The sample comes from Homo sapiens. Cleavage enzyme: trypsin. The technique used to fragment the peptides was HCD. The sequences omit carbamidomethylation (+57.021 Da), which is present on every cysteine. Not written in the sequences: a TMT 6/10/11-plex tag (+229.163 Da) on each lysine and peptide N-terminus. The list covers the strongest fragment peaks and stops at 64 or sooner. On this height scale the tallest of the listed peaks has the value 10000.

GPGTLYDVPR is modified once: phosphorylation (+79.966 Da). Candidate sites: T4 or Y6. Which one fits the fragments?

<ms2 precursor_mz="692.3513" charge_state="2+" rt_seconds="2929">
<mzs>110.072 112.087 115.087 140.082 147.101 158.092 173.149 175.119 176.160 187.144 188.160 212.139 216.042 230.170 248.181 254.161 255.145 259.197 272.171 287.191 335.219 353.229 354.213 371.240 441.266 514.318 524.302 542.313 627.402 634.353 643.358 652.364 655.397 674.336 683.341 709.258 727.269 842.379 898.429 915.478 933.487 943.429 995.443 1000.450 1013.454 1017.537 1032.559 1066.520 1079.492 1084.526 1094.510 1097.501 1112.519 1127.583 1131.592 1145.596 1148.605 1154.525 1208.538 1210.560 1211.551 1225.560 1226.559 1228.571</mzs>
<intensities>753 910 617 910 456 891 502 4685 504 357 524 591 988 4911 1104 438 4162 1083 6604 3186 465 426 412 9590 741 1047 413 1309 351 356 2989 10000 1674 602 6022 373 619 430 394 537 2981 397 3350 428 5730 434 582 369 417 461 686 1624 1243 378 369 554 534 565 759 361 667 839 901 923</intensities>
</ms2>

It is on Y6, making the peptide GPGTLY(+79.97)DVPR. b_4 at 542.313, b_5 at 655.397 and y_6 at 842.379: consistent with Y6, not with T4.

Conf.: 99%
Explained peaks:
m/z 112.087: Imm-R-NH3
m/z 158.092: y_1-NH3
m/z 175.119: y_1
m/z 216.042: Imm-Y(ph)
m/z 230.170: intact tag
m/z 254.161: y_2-H2O
m/z 255.145: y_2-NH3
m/z 259.197: a_1
m/z 272.171: y_2
m/z 287.191: b_1
m/z 353.229: y_3-H2O
m/z 354.213: y_3-NH3
m/z 371.240: y_3
m/z 441.266: b_3
m/z 514.318: a_4
m/z 524.302: b_4-H2O
m/z 542.313: b_4
m/z 627.402: a_5
m/z 643.358: parent-H3PO4++
m/z 655.397: b_5
m/z 683.341: parent-H2O++
m/z 727.269: int. PGTLY(+79.97)D
m/z 842.379: y_6
m/z 898.429: b_6
m/z 943.429: y_7
m/z 995.443: b_7-H2O
m/z 1000.450: y_8
m/z 1013.454: b_7
m/z 1079.492: y_9-H2O
m/z 1084.526: a_8
m/z 1094.510: b_8-H2O
m/z 1097.501: y_9
m/z 1112.519: b_8